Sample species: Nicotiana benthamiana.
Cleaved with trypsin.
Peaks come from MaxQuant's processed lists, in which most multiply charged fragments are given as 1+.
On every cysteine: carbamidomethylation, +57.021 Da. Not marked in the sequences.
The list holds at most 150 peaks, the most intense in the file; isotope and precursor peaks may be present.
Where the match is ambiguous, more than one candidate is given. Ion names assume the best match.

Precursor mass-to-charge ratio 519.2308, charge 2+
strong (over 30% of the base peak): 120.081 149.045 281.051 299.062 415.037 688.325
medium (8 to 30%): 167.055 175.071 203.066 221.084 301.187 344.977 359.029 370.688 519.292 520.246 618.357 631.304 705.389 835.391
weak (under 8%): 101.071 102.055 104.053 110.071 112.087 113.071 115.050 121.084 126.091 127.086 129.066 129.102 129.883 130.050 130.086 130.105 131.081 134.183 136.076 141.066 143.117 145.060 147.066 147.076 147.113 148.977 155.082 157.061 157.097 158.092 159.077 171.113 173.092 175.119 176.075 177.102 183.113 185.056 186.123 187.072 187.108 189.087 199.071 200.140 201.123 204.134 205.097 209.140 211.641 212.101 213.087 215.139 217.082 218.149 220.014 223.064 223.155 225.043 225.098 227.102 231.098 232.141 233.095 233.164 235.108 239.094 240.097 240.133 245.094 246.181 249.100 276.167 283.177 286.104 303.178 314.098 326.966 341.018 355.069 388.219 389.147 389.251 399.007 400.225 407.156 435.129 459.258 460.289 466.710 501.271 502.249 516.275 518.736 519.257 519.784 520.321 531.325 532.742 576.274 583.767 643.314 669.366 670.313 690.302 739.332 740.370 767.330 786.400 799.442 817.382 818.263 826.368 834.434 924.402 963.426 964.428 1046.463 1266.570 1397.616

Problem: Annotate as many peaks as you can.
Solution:
m/z 147.11: y1 +K
m/z 204.13: y2 +G
m/z 301.19: y3 +P
m/z 388.22: y4 +S
m/z 459.26: y5 +A
m/z 516.28: y6 +G
m/z 631.30: y7 +D
m/z 688.33: y8 +G
m/z 835.39: y9 +F
m/z 203.07: b2 +SD
m/z 407.16: b4 +FG
m/z 129.10: y1-H2O
m/z 130.09: y1-NH3
m/z 186.12: y2-H2O
m/z 187.11: y2-NH3
m/z 283.18: y3-H2O
m/z 670.31: y8-H2O
m/z 817.38: y9-H2O
m/z 466.71: y10-H2O++
m/z 185.06: b2-H2O
m/z 389.15: b4-H2O
m/z 175.07: a2
m/z 120.08: immonium F
m/z 121.08: immonium F isotope
m/z 176.08: a2 isotope

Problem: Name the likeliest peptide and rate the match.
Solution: SDFGDGASPGK
Certainty: 0.99
Other contenders: -

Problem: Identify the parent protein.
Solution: Heterogeneous nuclear ribonucleoprotein 1-like (LOC104220629, A0A1U7W5C3, Nicotiana sylvestris), residues 6 to 16.

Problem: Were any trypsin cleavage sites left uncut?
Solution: Zero.

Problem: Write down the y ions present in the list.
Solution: y1, y2, y3, y4, y5, y6, y7, y8 and y9.